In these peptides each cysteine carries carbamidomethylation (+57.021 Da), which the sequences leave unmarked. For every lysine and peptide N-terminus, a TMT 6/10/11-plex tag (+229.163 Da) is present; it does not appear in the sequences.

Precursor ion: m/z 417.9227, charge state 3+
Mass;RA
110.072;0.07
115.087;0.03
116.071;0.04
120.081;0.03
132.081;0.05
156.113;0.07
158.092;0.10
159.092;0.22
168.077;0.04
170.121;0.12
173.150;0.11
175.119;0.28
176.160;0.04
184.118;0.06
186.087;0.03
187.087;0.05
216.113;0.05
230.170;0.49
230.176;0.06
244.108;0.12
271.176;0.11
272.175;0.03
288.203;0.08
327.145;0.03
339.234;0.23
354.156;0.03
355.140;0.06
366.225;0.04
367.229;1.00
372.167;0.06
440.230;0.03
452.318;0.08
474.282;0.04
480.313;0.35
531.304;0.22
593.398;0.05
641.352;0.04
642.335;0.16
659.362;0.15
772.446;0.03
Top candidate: HLLQGWLR, near certain, 99%
Molecular formula: C56[13C]4H95N16[15N]O12 | Calculated monoisotopic mass: 1250.7451 Da | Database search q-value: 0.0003 | Source protein: Condensin complex subunit 3 (NCAPG, Q9BPX3) | Residues: 268-275 | Order not shown by the fragments: none
Fragment assignments:
immonium H 110.072
y1-NH3 158.092
immonium W 159.092
y1 175.119
b1²⁺ 184.118
internal QG 186.087
internal GW-CO 216.113
cleaved tag 230.170
internal GW 244.108
y2-NH3 271.176
y2 288.203
a1 339.234
b1 367.229
internal QGW 372.167
a2 452.318
y3 474.282
b2 480.313
y4 531.304
b3 593.398
y5-NH3 642.335
y5 659.362
y6 772.446

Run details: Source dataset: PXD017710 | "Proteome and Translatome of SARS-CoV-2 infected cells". Biological source: Homo sapiens. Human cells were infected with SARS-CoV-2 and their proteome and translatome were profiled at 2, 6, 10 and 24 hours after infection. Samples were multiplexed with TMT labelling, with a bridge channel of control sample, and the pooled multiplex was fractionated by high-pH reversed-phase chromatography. The protease used was trypsin. Fragmentation: HCD; instrument: Q Exactive HF.